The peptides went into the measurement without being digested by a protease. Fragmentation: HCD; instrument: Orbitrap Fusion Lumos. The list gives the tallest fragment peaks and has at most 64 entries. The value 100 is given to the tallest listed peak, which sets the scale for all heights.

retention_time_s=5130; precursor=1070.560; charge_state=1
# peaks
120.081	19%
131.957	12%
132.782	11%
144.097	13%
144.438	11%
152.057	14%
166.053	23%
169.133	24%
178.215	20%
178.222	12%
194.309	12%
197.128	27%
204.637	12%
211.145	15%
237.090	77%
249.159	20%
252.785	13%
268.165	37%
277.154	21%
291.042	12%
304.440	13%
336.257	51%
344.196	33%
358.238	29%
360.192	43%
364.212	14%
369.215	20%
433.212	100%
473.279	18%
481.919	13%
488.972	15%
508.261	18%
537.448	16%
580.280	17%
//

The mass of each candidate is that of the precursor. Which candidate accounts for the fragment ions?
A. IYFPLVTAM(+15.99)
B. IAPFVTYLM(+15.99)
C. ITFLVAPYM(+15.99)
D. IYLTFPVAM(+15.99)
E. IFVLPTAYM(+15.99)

Choice D, IYLTFPVAM(+15.99). Series b and y, matched ions: 3 for A, 1 for B, 1 for C, 5 for D and 1 for E.

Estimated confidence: 0.99
Ions assigned: y1 = 166.053, y2 = 237.090, y4 = 433.212, y5 = 580.280, b2 = 277.154, y4-CH4SO = 369.215, b4-H2O = 473.279, a2 = 249.159, internal-PVA = 268.165, internal-FPV = 344.196, imm F = 120.081